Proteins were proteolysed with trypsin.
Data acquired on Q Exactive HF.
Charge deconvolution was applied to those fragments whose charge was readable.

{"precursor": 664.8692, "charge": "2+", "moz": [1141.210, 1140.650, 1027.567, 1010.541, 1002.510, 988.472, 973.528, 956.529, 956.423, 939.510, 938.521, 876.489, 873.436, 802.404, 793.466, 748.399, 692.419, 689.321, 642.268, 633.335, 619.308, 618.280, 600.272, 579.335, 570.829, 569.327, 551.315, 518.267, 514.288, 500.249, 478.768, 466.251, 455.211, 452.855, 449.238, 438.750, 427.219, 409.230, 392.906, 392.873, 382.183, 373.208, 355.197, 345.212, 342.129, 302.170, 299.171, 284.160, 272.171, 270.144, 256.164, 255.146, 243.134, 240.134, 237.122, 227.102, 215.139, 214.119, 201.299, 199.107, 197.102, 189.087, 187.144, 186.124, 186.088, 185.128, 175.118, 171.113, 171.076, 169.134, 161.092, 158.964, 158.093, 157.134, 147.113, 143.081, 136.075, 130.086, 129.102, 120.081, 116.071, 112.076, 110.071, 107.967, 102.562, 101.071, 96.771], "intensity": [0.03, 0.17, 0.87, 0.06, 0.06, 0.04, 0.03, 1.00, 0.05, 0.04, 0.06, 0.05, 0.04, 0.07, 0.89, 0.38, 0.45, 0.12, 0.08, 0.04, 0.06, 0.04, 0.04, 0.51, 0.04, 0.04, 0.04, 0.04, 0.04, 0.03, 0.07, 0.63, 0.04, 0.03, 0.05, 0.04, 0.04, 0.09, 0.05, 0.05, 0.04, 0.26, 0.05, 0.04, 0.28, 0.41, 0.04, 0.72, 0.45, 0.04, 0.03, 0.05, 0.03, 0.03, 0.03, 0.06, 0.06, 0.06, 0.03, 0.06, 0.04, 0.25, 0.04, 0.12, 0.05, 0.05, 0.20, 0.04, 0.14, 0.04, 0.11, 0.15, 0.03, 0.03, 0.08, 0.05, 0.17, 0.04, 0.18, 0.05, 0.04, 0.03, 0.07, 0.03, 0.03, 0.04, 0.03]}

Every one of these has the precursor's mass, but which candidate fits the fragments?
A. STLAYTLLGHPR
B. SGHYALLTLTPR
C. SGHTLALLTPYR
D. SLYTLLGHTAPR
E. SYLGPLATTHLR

Selected: A, STLAYTLLGHPR.

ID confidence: 99%
Interpreted peaks: immonium H 110.071 | immonium Y 136.075 | internal LA-28 157.134 | y1-17 158.093 | a2 161.092 | b2-18 171.076 | internal LG 171.113 | y1 175.118 | internal LA 185.128 | internal TL-28 187.144 | b2 189.087 | internal TL 215.139 | y2-17 255.146 | y2 272.171 | b3-18 284.160 | b3 302.170 | a4 345.212 | b4-18 355.197 | b4 373.208 | y3 409.230 | internal TLAY 449.238 | y4 466.251 | y8^2+ 478.768 | y9^2+ 514.288 | y10^2+ 570.829 | y5 579.335 | b6-18 619.308 | y6 692.419 | y7 793.466 | y8-18 938.521 | y8-17 939.510 | y8 956.529 | y9-17 1010.541 | y9 1027.567 | y10 1140.650